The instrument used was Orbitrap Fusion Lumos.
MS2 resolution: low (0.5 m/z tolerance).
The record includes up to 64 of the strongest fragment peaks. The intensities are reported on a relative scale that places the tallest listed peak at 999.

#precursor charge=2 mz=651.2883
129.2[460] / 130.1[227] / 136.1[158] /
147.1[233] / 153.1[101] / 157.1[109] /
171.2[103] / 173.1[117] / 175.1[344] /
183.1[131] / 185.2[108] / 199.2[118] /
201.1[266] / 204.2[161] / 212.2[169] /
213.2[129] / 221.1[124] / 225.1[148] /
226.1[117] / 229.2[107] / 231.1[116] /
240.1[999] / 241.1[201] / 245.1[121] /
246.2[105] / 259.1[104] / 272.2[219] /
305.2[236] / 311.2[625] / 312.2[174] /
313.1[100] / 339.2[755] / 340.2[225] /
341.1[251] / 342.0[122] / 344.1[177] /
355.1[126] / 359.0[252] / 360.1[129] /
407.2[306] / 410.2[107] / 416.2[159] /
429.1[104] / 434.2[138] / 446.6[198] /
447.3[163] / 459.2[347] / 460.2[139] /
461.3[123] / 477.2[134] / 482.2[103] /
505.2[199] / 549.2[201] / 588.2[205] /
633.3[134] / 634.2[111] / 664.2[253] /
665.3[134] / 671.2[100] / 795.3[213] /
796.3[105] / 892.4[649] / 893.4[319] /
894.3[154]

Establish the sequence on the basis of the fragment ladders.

Precursor m/z 651.2883, charge 2+, neutral mass 1300.562 Da.

y series, reading in from the C-terminus, initial value water plus a proton (19.018):
y1 147.1: +128.1 = K/Q
y2 204.2: +57.1 = G
y3 305.2: +101.0 = T
y4 434.2: +129.0 = E
y5 549.2: +115.0 = D
y6 664.2: +115.0 = D
y7 795.3: +131.1 = M
y8 892.4: +97.1 = P
Step from the last y ion to MH+: 409.2 = an open gap

The b ladder begins at 1.007 (a proton) and is read from the N-terminus:
b? 240.1: +239.1 = an open gap
b? 339.2: +99.1 = V
b? 410.2: +71.0 = A

These singly charged ions give only part of the sequence: (239.1 Da)VAPMDDETG(K/Q).

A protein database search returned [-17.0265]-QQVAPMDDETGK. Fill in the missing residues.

239.1: [-17.0265]-QQ, 239.091 by calculation
Peptide mass: 1300.561 Da (calculated).

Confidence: 0.99
Ion assignments: y1+ = 147.1, y2+ = 204.2, y3+ = 305.2, y4+ = 434.2, y5+ = 549.2, y6+ = 664.2, y7+ = 795.3, y8+ = 892.4, y8++ = 446.6, y9++ = 482.2, b2+ = 240.1, b3+ = 339.2, b4+ = 410.2, y1-H2O+ = 129.2, y4-H2O+ = 416.2, a2+ = 212.2, a3+ = 311.2, y6+ iso1 = 665.3, y7+ iso1 = 796.3, y8+ iso1 = 893.4